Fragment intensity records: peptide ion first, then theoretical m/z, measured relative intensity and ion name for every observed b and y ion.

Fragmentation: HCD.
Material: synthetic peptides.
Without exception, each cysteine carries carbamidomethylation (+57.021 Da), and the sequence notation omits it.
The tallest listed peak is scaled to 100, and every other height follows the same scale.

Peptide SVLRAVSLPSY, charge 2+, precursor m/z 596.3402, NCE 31
182.081	19	y1
187.108	3	b2
269.113	18	y2
357.219	1	b7++
366.166	89	y3
456.293	2	b4
479.250	3	y4
527.330	2	b5
626.398	9	b6
713.430	18	b7
826.515	100	b8
1005.573	3	y9
1010.599	9	b10

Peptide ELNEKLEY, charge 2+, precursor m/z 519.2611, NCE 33
182.081	100	y1
243.134	24	b2
311.124	4	y2
357.177	4	b3
424.208	2	y3
552.303	26	y4
614.314	29	b5
681.345	14	y5
727.398	11	b6
795.388	36	y6
856.441	10	b7
908.472	2	y7

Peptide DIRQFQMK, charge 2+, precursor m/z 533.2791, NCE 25
147.113	12	y1
229.118	1	b2
278.153	12	y2
385.219	3	b3
394.706	7	b6++
406.212	1	y3
419.224	3	y6++
460.226	1	b7++
475.766	100	y7++
513.278	3	b4
553.280	1	y4
660.346	6	b5
681.339	2	y5
788.405	25	b6
837.440	2	y6
919.445	16	b7

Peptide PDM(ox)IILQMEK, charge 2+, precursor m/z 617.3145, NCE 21
147.113	41	y1
213.087	53	b2
276.155	15	y2
360.122	80	b3
407.196	46	y3
473.206	73	b4
535.254	41	y4
586.291	71	b5
648.339	100	y5
699.375	42	b6
761.423	93	y6
827.433	34	b7
874.507	56	y7
958.474	12	b8
1021.542	69	y8
1087.516	39	b9
1136.569	42	y9

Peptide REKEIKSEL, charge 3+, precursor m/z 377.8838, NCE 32
132.102	84	y1
261.145	2	y2
272.148	43	b4++
286.151	76	b2
328.690	23	b5++
392.737	32	b6++
414.246	87	b3
436.253	28	b7++
476.271	41	y4
500.775	35	b8++
543.289	100	b4
589.356	15	y5
656.373	52	b5
784.468	23	b6

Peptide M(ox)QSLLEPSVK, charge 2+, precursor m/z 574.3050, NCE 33
147.113	21	y1
246.181	8	y2
276.101	35	b2
333.213	5	y3
363.133	21	b3
430.266	100	y4
476.217	5	b4
559.309	21	y5
589.301	2	b5
672.393	46	y6
718.344	3	b6
785.477	23	y7
872.509	45	y8
1000.567	3	y9

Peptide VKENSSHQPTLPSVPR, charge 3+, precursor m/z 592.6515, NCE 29
175.119	7	y1
228.171	12	b2
272.172	7	y2
278.166	19	y5++
357.213	5	b3
391.693	7	b7++
433.758	19	y8++
455.723	44	b8++
458.272	5	y4
504.249	5	b9++
554.773	16	b10++
555.325	100	y5
566.317	2	y10++
609.833	5	y11++
611.315	16	b11++
668.409	16	y6
710.371	12	y13++
769.457	12	y7
774.892	42	y14++
782.379	19	b7
838.939	5	y15++
866.509	79	y8
910.438	19	b8
994.568	5	y9

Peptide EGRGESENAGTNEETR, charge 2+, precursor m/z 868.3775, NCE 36
175.119	34	y1
276.167	100	y2
343.172	21	b3
400.194	3	b4
405.209	23	y3
529.237	18	b5
534.252	5	y4
648.295	5	y5
666.277	4	b13++
745.311	18	b7
749.342	6	y6
775.346	6	y14++
803.856	71	y15++
806.364	31	y7
877.401	27	y8
930.391	15	b9
987.413	4	b10
991.444	33	y9
1088.460	9	b11
1120.487	15	y10
1202.503	12	b12
1207.519	36	y11
1331.546	17	b13
1336.561	5	y12
1393.583	27	y13
1460.588	21	b14

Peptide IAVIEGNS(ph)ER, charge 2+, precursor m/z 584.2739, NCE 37
175.119	58	y1
185.128	100	b2
284.197	29	b3
304.162	20	y2
642.224	13	y5
771.267	5	y6
884.351	14	y7
983.419	4	y8

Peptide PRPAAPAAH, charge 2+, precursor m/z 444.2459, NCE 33
156.077	100	y1
227.114	17	y2
247.148	1	b5++
254.161	20	b2
295.674	4	b6++
298.151	2	y3
331.193	3	b7++
395.204	10	y4
466.241	2	y5
493.288	16	b5
634.331	7	y7
661.378	22	b7
732.415	51	b8